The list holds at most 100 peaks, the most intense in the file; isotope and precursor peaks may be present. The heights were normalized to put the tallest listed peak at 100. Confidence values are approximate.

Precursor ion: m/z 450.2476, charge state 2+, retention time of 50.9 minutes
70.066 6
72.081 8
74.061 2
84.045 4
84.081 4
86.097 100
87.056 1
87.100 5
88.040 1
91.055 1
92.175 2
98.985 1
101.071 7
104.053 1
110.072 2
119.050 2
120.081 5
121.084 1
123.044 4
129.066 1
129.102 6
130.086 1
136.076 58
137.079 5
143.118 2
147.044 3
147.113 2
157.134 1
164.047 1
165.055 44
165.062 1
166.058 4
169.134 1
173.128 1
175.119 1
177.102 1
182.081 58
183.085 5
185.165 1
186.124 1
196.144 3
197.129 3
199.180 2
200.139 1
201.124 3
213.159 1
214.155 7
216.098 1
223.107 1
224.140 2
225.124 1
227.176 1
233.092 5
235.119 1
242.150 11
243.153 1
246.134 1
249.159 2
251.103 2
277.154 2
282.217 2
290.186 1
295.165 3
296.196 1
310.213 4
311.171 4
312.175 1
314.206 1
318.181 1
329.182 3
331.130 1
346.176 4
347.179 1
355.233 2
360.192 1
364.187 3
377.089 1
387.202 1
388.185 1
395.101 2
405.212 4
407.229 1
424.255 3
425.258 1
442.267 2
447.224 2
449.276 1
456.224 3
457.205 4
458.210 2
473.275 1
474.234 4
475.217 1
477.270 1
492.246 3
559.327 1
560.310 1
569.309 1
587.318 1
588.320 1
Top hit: QLYSLLY
Reliability: confident, 98%
Elemental formula: C44H66N8O12
Precursor error: +0.7 ppm
Share of listed intensity explained: 66%
Bond coverage: 5 of 6
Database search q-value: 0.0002
Protein match: Thioredoxin (VSAL_I0804, B6EHI9)
Organism: Aliivibrio salmonicida
Neutral mass: 898.481 Da
Fragment matches:
m/z 84.05: Q-NH3 immonium
m/z 86.10: L/I immonium
m/z 87.10: L/I immonium isotope
m/z 101.07: a1
m/z 136.08: Y immonium
m/z 137.08: Y immonium isotope
m/z 173.13: internal SL-CO
m/z 182.08: y1
m/z 183.09: y1 isotope
m/z 199.18: internal LL-CO
m/z 201.12: internal SL
m/z 214.16: a2
m/z 223.11: internal YS-CO
m/z 224.14: b2-H2O
m/z 225.12: b2-NH3
m/z 227.18: internal LL
m/z 233.09: internal YS-H2O
m/z 242.15: b2
m/z 243.15: b2 isotope
m/z 251.10: internal YS
m/z 277.15: y2-H2O
m/z 295.17: y2
m/z 296.20: internal SLL-H2O
m/z 314.21: internal SLL
m/z 346.18: internal LYS-H2O
m/z 347.18: internal LYS-H2O isotope
m/z 364.19: internal LYS
m/z 387.20: b3-H2O
m/z 388.19: b3-NH3
m/z 405.21: b3
m/z 474.23: b4-H2O
m/z 475.22: b4-NH3
m/z 477.27: y4-H2O
m/z 492.25: b4
m/z 587.32: b5-H2O
m/z 588.32: b5-H2O isotope

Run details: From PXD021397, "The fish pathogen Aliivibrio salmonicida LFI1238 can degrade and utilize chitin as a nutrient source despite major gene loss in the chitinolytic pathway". The sample was sourced from Aliivibrio salmonicida LFI1238. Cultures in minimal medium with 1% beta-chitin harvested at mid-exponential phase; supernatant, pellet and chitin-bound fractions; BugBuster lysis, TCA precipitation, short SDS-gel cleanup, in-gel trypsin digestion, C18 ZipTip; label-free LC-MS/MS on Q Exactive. The sample was digested using trypsin. Acquired on Q Exactive with HCD.